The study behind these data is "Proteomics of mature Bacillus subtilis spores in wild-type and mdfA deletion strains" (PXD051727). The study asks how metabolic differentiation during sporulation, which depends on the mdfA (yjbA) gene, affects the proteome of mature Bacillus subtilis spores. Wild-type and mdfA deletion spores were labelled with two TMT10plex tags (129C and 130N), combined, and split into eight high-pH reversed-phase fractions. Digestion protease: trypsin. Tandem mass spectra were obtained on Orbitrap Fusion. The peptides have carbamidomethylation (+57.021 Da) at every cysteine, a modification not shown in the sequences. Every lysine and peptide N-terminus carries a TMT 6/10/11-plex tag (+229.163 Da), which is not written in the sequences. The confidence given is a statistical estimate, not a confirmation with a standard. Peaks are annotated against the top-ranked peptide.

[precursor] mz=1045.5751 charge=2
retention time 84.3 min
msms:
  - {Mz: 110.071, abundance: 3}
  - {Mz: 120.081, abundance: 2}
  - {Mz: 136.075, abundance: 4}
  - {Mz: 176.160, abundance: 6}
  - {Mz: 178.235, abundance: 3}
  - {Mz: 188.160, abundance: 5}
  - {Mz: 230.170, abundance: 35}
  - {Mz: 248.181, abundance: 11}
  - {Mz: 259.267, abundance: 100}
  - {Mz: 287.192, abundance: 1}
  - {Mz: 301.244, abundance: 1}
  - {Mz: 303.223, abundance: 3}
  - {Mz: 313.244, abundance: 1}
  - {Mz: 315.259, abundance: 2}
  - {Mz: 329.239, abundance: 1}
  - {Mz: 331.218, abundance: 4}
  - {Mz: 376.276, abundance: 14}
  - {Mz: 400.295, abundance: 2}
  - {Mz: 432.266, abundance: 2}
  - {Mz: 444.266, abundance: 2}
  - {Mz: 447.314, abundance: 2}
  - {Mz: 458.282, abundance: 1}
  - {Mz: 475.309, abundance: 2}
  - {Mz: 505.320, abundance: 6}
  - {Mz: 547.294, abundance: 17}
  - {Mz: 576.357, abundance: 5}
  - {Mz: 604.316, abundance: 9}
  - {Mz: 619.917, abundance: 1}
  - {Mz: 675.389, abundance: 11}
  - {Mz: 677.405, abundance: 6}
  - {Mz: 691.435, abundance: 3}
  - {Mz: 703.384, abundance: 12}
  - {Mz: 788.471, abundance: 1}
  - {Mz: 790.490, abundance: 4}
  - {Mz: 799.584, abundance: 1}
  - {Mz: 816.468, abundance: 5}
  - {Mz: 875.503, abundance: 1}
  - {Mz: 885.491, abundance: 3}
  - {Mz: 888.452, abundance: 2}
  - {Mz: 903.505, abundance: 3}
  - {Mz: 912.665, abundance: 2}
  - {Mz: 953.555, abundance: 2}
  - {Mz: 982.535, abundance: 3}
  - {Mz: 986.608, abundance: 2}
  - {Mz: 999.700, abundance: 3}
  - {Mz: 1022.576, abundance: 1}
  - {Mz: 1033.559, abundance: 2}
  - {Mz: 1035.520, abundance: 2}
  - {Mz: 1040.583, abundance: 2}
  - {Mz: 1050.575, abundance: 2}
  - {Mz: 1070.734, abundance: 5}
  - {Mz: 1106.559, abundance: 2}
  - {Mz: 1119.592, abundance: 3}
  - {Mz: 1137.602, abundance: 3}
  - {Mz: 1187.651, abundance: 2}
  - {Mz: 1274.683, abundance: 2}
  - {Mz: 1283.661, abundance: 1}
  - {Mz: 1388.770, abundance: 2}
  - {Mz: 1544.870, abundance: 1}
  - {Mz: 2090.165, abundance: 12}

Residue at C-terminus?
It is lysine (K).

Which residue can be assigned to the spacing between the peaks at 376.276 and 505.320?
The separation is 129.044, consistent with glutamate (E) at residue mass 129.043.

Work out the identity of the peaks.
  376.276 y1 +K
  505.320 y2 +E
  576.357 y3 +A
  677.405 y4 +T
  790.490 y5 +L
  953.555 y6 +Y
  1040.583 y7 +S
  1187.651 y8 +F
  1274.683 y9 +S
  331.218 b1 +T
  432.266 b2 +T
  547.294 b3 +N(deam)
  604.316 b4 +G
  703.384 b5 +V
  816.468 b6 +L
  903.505 b7 +S
  1050.575 b8 +F
  1137.602 b9 +S
  1022.576 y7-H2O
  885.491 b7-H2O
  1119.592 b9-H2O
  303.223 a1
  675.389 a5
  788.471 a6
  875.503 a7
  120.081 imm(F)
  136.075 imm(Y)
  230.170 intact tag

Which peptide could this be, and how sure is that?
TTN(deam)GVLSFSYLTAEK
Confidence: secure